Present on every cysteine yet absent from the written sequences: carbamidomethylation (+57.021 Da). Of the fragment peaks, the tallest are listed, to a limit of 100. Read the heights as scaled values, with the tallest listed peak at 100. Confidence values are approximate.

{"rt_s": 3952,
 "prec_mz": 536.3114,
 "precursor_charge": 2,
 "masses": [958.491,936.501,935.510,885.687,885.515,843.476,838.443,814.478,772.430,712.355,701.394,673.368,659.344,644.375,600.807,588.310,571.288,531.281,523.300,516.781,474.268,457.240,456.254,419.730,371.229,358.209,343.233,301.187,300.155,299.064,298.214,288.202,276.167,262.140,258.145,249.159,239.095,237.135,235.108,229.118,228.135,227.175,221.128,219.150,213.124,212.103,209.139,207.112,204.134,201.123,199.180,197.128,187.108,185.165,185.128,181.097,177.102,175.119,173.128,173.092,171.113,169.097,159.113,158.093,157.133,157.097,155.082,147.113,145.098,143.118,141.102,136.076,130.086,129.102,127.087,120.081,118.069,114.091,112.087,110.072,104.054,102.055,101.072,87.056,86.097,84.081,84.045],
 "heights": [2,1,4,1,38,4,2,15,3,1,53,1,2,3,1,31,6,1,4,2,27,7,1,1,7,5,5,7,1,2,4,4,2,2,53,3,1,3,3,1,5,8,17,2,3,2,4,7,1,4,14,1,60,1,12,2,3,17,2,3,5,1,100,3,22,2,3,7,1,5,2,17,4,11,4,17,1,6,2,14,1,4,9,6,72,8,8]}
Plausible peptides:
  SVAIINPTTR, confident
Formula: C46H82N14O15; Mass error: -0.2 ppm; Cleavages seen: 7 of 9
Peak labels:
175.12,y1 +R
276.17,y2 +T
474.27,y4 +PT
588.31,y5 +N
701.39,y6 +I
814.48,y7 +I
885.52,y8 +A
187.11,b2 +SV
258.15,b3 +A
371.23,b4 +I
158.09,y1-NH3
456.25,y4-H2O
457.24,y4-NH3
571.29,y5-NH3
169.10,b2-H2O
159.11,a2
343.23,a4
143.12,int VA-CO
157.13,int AI-CO
171.11,int VA
185.13,int AI
199.18,int II-CO
212.10,int NP
227.18,int II
228.14,int IN
298.21,int AII
300.16,int PTT
86.10,L/I immonium
87.06,N immonium
112.09,R-NH3 immonium

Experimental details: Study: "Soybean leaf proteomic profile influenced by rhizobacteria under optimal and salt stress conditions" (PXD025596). Organism(s): Glycine max. The sample: material: leaf; setting: growth chamber, vermiculite; time: 28 days after planting. Protease for the digest: trypsin. What were the spectra measured on? Q Exactive HF.